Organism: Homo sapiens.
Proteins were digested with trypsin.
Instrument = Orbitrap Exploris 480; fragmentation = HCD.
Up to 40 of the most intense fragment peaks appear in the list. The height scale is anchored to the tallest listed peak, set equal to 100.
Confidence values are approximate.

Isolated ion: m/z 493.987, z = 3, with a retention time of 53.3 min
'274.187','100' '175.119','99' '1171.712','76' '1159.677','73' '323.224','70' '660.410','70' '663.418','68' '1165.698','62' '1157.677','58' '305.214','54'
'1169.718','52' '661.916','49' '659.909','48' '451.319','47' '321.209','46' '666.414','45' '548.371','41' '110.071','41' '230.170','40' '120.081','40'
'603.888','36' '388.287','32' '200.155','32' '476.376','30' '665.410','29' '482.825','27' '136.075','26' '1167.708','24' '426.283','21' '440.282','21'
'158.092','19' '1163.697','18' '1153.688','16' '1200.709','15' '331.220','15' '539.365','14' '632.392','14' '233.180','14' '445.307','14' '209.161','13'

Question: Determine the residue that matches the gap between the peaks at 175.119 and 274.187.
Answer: The two peaks differ by 99.068; this matches valine (V), residue mass 99.068.

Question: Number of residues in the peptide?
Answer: Residue count: 7.

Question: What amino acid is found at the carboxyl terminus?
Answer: That is arginine (R).

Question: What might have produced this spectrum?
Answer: [TMTpro]-K[TMTpro]NLIEVR
Confidence in the match: 0.98
Other candidates: none

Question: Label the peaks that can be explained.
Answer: y2 at 274.187; y1 at 175.119; tag ion at 305.214; b5^2 at 603.888; b3^2 at 482.825; b2^2 at 426.283; y1-NH3 at 158.092; b4^2 at 539.365